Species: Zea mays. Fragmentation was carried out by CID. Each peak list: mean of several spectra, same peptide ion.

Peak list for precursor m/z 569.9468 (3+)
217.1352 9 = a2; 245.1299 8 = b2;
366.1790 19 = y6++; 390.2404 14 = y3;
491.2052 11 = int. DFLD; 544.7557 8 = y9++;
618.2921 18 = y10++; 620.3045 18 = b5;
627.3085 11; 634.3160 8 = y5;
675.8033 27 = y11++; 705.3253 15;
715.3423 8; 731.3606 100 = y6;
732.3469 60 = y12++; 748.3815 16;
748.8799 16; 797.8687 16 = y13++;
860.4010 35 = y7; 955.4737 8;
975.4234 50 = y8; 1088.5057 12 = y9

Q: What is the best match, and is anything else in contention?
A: LMLDFLDEPEDSKR (confident)

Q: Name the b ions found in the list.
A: b2 and b5.

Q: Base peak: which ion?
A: Identity of m/z 731.3606: y6 - the last 6 residues (PEDSKR), charge 1+.

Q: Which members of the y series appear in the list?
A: y3, y5, y6, y7, y8, y9, y10, y11, y12 and y13.

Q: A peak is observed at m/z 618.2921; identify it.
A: That's y10++ at m/z 618.2921, in other words the last 10 residues (FLDEPEDSKR), charge 2+.